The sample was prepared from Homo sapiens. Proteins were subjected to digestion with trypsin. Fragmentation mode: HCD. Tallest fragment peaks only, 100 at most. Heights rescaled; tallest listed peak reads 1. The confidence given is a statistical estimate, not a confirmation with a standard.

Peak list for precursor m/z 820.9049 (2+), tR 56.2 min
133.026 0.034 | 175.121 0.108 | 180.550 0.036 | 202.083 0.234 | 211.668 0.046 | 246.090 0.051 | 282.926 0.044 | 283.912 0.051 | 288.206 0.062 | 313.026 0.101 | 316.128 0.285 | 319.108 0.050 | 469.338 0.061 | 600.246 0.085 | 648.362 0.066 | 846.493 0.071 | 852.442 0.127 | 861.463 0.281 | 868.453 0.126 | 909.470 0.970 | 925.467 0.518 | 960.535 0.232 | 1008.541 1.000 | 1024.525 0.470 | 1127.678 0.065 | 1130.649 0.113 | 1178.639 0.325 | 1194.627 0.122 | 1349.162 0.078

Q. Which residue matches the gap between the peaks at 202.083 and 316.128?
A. Observed 114.045, residue mass 114.043, matched to asparagine (N).

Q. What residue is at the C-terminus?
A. Arginine (R).

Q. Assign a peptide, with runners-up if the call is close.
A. SNNM[Oxidation]GIVGGFTQMIR
Probability correct: 98%
Runners-up: nothing close

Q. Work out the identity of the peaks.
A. {"175.121": "y1", "202.083": "b2", "288.206": "y2", "316.128": "b3", "319.108": "NM[Oxidation]G internal", "648.362": "y5", "852.442": "y7", "909.470": "y8", "1008.541": "y9", "1178.639": "y11"}

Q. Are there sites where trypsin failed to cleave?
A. No, none.

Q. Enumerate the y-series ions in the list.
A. y1, y2, y5, y7, y8, y9 and y11.

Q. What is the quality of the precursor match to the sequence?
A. By calculation the m/z is 820.8978, which means an error of +8.6 ppm.

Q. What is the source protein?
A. Mitochondrial adenyl nucleotide antiporter SLC25A25 (SLC25A25, Q6KCM7), residues 221 to 235.